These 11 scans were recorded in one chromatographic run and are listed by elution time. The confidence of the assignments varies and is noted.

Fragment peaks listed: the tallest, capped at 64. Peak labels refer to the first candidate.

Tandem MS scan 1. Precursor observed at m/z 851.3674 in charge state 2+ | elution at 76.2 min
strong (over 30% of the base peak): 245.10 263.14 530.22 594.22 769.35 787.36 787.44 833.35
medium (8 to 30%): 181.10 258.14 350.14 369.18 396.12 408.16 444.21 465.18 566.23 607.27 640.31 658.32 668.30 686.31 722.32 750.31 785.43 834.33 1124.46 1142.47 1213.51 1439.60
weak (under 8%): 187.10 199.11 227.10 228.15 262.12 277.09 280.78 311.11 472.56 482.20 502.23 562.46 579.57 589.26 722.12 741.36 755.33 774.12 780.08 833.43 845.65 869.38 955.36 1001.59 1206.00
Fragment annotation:
mz,ion
263.14,y2+ +PF
668.30,b6+
755.33,b7+ +S
869.38,b9+ +GG
1142.47,b12+ +EGS
1213.51,b13+ +A
1439.60,b15+ +PE
686.31,y7-H2O+
1124.46,b12-H2O+
640.31,a6+
Call: TDQSVHSGGEGSAPEPF
Conf.: 85%
Matched intensity: 20%; Source protein: Osmotically inducible protein C (CT0949, Q8KDU5); Protein positions: 26-42; Termini: one end was not made by the enzyme

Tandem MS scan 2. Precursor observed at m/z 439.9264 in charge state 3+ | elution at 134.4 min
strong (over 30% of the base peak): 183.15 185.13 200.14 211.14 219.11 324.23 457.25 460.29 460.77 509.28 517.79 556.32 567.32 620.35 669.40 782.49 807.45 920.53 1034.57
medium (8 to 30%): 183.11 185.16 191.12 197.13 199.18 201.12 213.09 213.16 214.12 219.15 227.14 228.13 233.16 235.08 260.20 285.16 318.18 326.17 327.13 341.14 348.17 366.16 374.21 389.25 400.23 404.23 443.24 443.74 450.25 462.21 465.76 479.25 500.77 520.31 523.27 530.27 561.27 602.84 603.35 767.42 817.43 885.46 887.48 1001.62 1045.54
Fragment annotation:
mz,ion
389.25,y3+ +TLR
460.29,y4+ +A
807.45,y7+ +D(-h2o)HI
404.23,y7++
920.53,y8+ +I
460.77,y8++
1034.57,y9+ +N
517.79,y9++
567.32,y10++ +V
602.84,y11++ +A
185.13,b2+ +LA
509.28,y9-NH3++
285.16,int(AVN)
348.17,int(ID(-h2o)H)
462.21,int(NID(-h2o)H)
603.35,y11++ isotope
Call: LAVNID(-h2o)HIATLR
Conf.: 85%
Matched intensity: 37%; Source protein: Pyridoxine 5'-phosphate synthase (pdxJ, Q8KFJ5); Protein positions: 3-14

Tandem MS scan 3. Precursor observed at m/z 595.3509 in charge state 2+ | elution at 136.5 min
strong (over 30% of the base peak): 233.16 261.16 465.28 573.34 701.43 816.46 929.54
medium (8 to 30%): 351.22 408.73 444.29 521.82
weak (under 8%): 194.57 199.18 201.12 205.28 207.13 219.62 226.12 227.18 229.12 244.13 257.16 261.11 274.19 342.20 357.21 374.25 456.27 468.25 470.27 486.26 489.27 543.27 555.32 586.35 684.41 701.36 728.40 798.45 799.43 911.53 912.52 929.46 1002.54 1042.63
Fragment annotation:
mz,ion
274.19,y2+ +VR
444.29,y4+ +GI
573.34,y5+ +E
701.43,y6+ +K
351.22,y6++
816.46,y7+ +D
408.73,y7++
929.54,y8+ +I
465.28,y8++
1042.63,y9+ +L
521.82,y9++
261.16,b2+ +FL
374.25,b3+ +I
489.27,b4+ +D
257.16,y2-NH3+
555.32,y5-H2O+
684.41,y6-NH3+
798.45,y7-H2O+
799.43,y7-NH3+
911.53,y8-H2O+
912.52,y8-NH3+
456.27,y8-H2O++
728.40,b6-H2O+
233.16,a2+
586.35,parent-H2O++
199.18,int(LI-CO)
201.12,int(ID-CO)
227.18,int(LI)
229.12,int(ID)
244.13,int(DK)
342.20,int(LID)
357.21,int(IDK)
486.26,int(IDKE)
Call: FLIDKEGIVR
Conf.: 99%
Matched intensity: 96%; Source protein: Thioredoxin peroxidase (CT1492, Q8KCD0); Protein positions: 129-138; Termini: one end was not made by the enzyme

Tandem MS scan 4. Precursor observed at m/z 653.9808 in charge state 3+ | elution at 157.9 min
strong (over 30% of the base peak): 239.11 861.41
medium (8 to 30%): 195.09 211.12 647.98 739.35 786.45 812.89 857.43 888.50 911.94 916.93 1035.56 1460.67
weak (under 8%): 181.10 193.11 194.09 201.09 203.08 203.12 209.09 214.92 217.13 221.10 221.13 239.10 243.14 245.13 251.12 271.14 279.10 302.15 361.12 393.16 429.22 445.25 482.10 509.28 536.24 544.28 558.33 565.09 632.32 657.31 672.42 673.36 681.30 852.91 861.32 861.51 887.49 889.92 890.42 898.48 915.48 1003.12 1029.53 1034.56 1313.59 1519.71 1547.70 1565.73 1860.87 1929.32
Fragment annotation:
mz,ion
632.32,y4+
857.43,y6+ +PQ
429.22,y6++
739.35,y11++
812.89,y12++ +F
861.41,y13++ +P
911.94,y14++ +T
239.11,b2+ +HT
657.31,y10-NH3++
1460.67,y11-NH3+
852.91,y13-NH3++
221.10,b2-H2O+
211.12,a2+
647.98,parent-H2O+++
217.13,int(PF-CO)
245.13,int(PF)
Call: HTPFFN(-nh3)GYRPQFYFR
Conf.: 35%

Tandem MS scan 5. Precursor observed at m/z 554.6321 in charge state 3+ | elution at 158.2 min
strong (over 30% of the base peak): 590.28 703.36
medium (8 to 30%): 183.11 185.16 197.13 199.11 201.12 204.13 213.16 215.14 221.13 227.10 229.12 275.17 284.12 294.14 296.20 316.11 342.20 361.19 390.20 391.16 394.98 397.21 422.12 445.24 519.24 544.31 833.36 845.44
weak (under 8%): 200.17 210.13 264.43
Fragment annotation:
mz,ion
204.13,y2+ +GK
275.17,y3+ +A
390.20,y4+ +D
519.24,y5+ +E
590.28,y6+ +A
703.36,y7+ +I
201.12,b2+ +VT
845.44,b8+
183.11,b2-H2O+
296.20,b3-H2O+
544.31,b5-H2O+
197.13,int(TI-H2O)
199.11,int(TP)
215.14,int(TI)
229.12,int(DL)
284.12,int(PAD)
316.11,int(AED)
342.20,int(DLI)
397.21,int(PADL)
Call: VTIFTPADLIAEDAGK with an M+1 precursor
Conf.: 99%
Matched intensity: 76%; Source protein: Sulfide-quinone reductase, putative (CT0876, Q8KE17); Protein positions: 210-225

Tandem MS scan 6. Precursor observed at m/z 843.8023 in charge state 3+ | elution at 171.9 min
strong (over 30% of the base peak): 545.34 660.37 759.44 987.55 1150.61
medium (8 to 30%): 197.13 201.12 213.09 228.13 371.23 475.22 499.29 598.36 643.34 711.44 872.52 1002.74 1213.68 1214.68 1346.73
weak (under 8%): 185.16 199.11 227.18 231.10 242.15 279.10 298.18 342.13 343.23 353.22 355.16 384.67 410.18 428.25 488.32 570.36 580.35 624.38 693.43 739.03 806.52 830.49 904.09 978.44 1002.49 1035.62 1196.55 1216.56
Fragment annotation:
mz,ion
488.32,y4+
545.34,y5+ +G
660.37,y6+ +N(deam)
759.44,y7+ +V
872.52,y8+ +L
987.55,y9+ +D
1150.61,y10+ +Y
1346.73,y12+ +PV
499.29,b6+
598.36,b7+ +V
711.44,b8+ +I
643.34,y6-NH3+
428.25,y8-NH3++
580.35,b7-H2O+
693.43,b8-H2O+
806.52,b9-H2O+
570.36,a7+
197.13,int(PV)
199.11,int(TP)
201.12,int(TV)
227.18,int(IL)
228.13,int(LN)
279.10,int(YD)
298.18,int(TPV)
371.23,int(VIGT)
475.22,int(PVYD)
Call: AVIGTGVILNGSTPVYDLVN(deam)GTVLR
Conf.: 90%
Matched intensity: 77%; Source protein: 2,3,4,5-tetrahydropyridine-2,6-dicarboxylate N-succinyltransferase (dapD, Q8KAA7); Protein positions: 204-228

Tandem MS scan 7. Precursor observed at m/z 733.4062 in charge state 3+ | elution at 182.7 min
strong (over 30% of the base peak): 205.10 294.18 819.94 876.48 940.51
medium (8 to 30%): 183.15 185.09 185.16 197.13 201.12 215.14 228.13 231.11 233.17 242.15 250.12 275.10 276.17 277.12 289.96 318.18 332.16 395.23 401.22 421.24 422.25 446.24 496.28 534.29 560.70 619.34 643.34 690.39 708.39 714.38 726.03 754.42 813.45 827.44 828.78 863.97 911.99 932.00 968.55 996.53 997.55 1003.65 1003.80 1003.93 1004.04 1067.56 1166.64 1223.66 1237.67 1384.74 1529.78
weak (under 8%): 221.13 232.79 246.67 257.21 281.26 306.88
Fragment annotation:
mz,ion
294.18,y2+ +FK
395.23,y3+ +T
496.28,y4+ +T
643.34,y5+ +F
714.38,y6+ +A
813.45,y7+ +V
1223.66,y11+
690.39,y12++ +R
754.42,y13++ +Q
819.94,y14++ +M
876.48,y15++ +L
911.99,y16++ +A
940.51,y17++ +G
205.10,b2+ +GF
318.18,b3+ +I
446.24,b5+ +GA
1384.74,b13+
276.17,y2-H2O+
932.00,y17-NH3++
242.15,int(IGA)
Call: GFIGALMQRPEIAVAFTTFK with an M+1 precursor
Conf.: 90%
Matched intensity: 50%; Source protein: Multidrug resistance protein, AcrB/AcrD family (CT1287, Q8KCX0); Protein positions: 704-723

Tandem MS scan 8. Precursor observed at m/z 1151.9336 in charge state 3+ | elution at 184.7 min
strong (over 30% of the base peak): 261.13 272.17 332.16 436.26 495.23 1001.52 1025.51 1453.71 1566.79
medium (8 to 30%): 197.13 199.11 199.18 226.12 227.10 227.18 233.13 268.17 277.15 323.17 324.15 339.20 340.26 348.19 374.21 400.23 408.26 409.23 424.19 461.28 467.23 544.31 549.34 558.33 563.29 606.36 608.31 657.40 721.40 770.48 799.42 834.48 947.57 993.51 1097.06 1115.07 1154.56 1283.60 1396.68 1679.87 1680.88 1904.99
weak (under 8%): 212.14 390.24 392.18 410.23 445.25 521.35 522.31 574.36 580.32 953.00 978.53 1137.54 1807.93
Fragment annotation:
mz,ion
272.17,y2+ +PR
409.23,y3+ +H
522.31,y4+ +L
799.42,y6+ +NY
1025.51,y8+ +PE
1154.56,y9+ +E
1283.60,y10+ +E
1396.68,y11+ +I
1453.71,y12+ +G
1566.79,y13+ +I
1679.87,y14+ +L
1807.93,y15+ +Q
1904.99,y16+ +P
953.00,y16++
1001.52,y17++ +P
261.13,b2+ +M(ox)L
332.16,b3+ +A
495.23,b4+ +Y
608.31,b5+ +L
721.40,b6+ +I
834.48,b7+ +L
947.57,b8+ +L
1137.54,y9-NH3+
197.13,b2-CH4SO+
268.17,b3-CH4SO+
544.31,b5-CH4SO+
657.40,b6-CH4SO+
770.48,b7-CH4SO+
233.13,a2+
467.23,a4+
580.32,a5+
199.11,int(PE-CO)
199.18,int(LI-CO)
226.12,int(PQ)
227.10,int(PE)
227.18,int(LI)
277.15,int(YL)
323.17,int(PPQ)
324.15,int(PEP)
339.20,int(PQL)
340.26,int(LIL)
348.19,int(LAY)
390.24,int(YLI)
392.18,int(LYD)
436.26,int(PPQL)
461.28,int(LAYL)
549.34,int(PPQLI)
606.36,int(PPQLIG)
1680.88,y14+ isotope
Call: M(ox)LAYLILLYDPEPPQLIGIEEPENYLHPR with an M+1 precursor
Conf.: 99%
Matched intensity: 88%; Source protein: Uncharacterized protein (CT0909, Q8KDY5); Protein positions: 285-313

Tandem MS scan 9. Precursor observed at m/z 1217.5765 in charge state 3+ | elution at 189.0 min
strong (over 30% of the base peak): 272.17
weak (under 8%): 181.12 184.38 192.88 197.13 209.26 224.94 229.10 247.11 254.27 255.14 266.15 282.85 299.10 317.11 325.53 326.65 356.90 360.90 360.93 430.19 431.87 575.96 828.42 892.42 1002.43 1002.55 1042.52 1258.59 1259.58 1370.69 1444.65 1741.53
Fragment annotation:
mz,ion
272.17,y2+ +PR
892.42,y8+
317.11,b4+
430.19,b5+ +L
255.14,y2-NH3+
828.42,y8-CH4SO+
1258.59,y12-CH4SO+
299.10,b4-H2O+
247.11,int(VM(ox))
Call: GGSDLSAALFGAWLHSESIEIWTDVDGVM(ox)TTDPR with an M+1 precursor
Conf.: 60%

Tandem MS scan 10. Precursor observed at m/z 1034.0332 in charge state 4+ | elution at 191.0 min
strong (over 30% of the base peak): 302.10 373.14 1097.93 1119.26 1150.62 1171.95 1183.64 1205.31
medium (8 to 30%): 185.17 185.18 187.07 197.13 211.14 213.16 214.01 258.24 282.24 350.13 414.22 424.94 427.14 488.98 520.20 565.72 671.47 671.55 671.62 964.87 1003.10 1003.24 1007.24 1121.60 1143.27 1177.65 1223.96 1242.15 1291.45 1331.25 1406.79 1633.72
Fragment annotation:
mz,ion
1119.26,y31+++
1171.95,y33+++ +SA
187.07,b2+ +DA
302.10,b3+ +D
373.14,b4+ +A
520.20,b5+ +F
Call: DADAFVSAGNTGAMM(ox)AASLFVLGRIPGVLRPTIYAYFPR with an M+1 precursor
Conf.: 25%
Not ruled out: DADAFVSAGNTGAM(ox)MAASLFVLGRIPGVLRPTIYAYFPR with an M+1 precursor, 25%; DADAFVSAGNTGAMMAASLFVLGRIP(ox)GVLRPTIYAYFPR with an M+1 precursor, 5%
These differ only in where the modification sits.

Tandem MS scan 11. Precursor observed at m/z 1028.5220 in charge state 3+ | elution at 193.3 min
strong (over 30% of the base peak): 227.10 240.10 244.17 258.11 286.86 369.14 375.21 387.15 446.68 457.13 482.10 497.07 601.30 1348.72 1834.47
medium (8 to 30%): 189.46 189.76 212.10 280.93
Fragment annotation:
mz,ion
244.17,y2+ +PK
375.21,y3+ +M
601.30,y5+ +PE
1348.72,y25++
258.11,b2+ +QE
387.15,b3+ +E
240.10,b2-H2O+
369.14,b3-H2O+
227.10,int(EP)
Call: QEEPGLASALTDLLAGRFPESWLPEMPK with an M+1 precursor
Conf.: 60%

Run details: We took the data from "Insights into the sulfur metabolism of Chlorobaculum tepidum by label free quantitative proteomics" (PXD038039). The biological source of the sample is Chlorobaculum tepidum TLS. Sample conditions: material: whole cell lysate; time: 40 hours post incubation. The proteins had been digested by trypsin. Fragmentation technique: HCD.